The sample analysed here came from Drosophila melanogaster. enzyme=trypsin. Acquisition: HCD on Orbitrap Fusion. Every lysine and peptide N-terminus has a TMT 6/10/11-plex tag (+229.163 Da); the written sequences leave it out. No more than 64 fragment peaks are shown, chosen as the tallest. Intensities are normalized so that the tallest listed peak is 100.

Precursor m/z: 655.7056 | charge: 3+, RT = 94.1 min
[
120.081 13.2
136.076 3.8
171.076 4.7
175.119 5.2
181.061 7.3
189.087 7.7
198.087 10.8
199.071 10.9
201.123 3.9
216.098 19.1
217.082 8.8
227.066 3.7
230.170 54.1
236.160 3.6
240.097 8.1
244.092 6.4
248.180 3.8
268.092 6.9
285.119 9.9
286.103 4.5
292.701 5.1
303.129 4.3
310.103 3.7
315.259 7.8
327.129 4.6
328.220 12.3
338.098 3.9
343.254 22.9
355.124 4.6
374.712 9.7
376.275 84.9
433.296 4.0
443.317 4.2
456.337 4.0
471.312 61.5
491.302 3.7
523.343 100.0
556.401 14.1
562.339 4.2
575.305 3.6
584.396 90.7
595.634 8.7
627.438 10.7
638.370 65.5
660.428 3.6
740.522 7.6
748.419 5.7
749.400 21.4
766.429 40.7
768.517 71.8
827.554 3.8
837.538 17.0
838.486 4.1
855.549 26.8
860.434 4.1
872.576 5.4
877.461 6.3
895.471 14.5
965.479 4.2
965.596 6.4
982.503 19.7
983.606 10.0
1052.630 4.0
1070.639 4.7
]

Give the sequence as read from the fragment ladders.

Converting the precursor at m/z 655.7056 (3+) to neutral mass gives 1964.095 Da.

y series from the C-terminal end, starting value H2O + H+ (19.018):
y1 376.275: +357.257 = K(+229.16)
y2 523.343: +147.068 = F
y3 638.370: +115.027 = D
y4 766.429: +128.059 = Q
y5 895.471: +129.042 = E
y6 982.503: +87.032 = S
How far from the last y ion to MH+? 982.60 = a gap of unknown composition

Starting from a proton (1.007), the b series reads from the N-terminus:
b1 343.254: +342.247 = L/I with the terminal +229.16
b2 471.312: +128.058 = Q
b3 584.396: +113.084 = L/I
b5 768.517: +184.121 = a gap consistent with A + L/I
b6 855.549: +87.032 = S
b7 983.606: +128.057 = Q
b8 1070.639: +87.033 = S

Putting the steps together: LQL[gap 184.121]SQSEQDFK. This is not a full sequence. L = Leu or Ile.

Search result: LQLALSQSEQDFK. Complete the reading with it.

AL accounts for the 184.121 gap (calc. 184.121).
The whole peptide comes to 1964.098 Da, against 1964.095 measured.

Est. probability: 0.99
Annotated peaks: y2 at 523.343, b3 at 584.396, y1 at 376.275, b5 at 768.517, y3 at 638.370, b2 at 471.312, whole tag at 230.170, y4 at 766.429, b6 at 855.549, b1 at 343.254, y4-NH3 at 749.400, y6 at 982.503, int SQ at 216.098, b6-H2O at 837.538, y5 at 895.471, a3 at 556.401, imm(F) at 120.081, int SE-H2O at 199.071, int SQ-H2O at 198.087, b7 at 983.606, int SQS-H2O at 285.119, y4-H2O²⁺ at 374.712, int SE at 217.082, a1 at 315.259, int SE-CO at 189.087, a5 at 740.522, int QD at 244.092, b7-H2O at 965.596, y5-H2O at 877.461, y4-H2O at 748.419, b8 at 1070.639, int SQS at 303.129, y6-NH3 at 965.479, a2 at 443.317, b8-H2O at 1052.630, int LS at 201.123, a6 at 827.554